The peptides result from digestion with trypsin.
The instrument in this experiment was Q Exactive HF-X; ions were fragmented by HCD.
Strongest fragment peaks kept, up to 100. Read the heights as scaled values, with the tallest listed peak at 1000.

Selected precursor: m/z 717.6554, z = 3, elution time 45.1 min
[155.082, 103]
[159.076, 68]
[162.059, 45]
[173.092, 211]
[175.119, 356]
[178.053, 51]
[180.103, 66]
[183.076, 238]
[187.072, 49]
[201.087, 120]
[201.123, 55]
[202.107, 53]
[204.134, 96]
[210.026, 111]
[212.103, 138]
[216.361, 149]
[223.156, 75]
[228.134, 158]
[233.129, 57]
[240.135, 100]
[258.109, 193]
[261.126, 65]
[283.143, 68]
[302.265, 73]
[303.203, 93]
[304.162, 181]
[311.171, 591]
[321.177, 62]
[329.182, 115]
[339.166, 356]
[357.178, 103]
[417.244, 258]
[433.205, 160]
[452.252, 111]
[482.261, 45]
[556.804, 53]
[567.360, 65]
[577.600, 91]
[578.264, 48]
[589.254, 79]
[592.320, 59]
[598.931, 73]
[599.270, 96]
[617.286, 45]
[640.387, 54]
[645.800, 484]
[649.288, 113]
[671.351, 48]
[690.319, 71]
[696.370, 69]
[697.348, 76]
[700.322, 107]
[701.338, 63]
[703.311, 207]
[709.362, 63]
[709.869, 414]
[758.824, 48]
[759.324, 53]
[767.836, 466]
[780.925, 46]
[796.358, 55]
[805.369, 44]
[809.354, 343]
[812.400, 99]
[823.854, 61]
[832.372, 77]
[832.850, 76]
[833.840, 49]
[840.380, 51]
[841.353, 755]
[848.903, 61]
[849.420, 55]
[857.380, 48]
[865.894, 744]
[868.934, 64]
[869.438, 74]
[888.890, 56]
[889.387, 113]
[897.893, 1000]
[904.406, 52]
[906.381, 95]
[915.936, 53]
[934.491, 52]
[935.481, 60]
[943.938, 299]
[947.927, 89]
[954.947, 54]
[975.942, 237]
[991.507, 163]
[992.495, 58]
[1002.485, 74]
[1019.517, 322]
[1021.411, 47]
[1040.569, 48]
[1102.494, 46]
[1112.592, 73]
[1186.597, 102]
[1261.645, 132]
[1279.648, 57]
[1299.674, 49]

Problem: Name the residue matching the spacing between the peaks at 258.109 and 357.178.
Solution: The residue mass of valine (V) is 99.068, which matches the gap of 99.069.

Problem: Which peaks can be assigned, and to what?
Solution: y1 = 175.119; y2 = 304.162; y3 = 433.205; y5 = 649.288; y7 = 906.381; y8 = 1021.411; y9++ = 589.254; y10++ = 645.800; y11++ = 703.311; y12++ = 767.836; y13++ = 841.353; y14++ = 897.893; y16++ = 975.942; b2 = 201.087; b3 = 258.109; b4 = 357.178; y12-H2O++ = 758.824; y12-NH3++ = 759.324; y13-CH4SO++ = 809.354; y13-NH3++ = 832.850; y14-CH4SO++ = 865.894; y14-H2O++ = 888.890; y14-NH3++ = 889.387; y16-CH4SO++ = 943.938; b2-H2O = 183.076; b4-H2O = 339.166; b5-H2O = 452.252; a2 = 173.092; a4 = 329.182; int AGV = 228.134; int LM[+15.9949] = 261.126

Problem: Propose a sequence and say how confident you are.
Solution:
1. EAGVLM[+15.9949]EDLRDQETDEER (99%)
Probably mixed in: RLLQEYTDIER/2 at m/z 718.38, with y3 = 417.244; b8 = 1019.517; b10 = 1261.645; y10 = 1279.648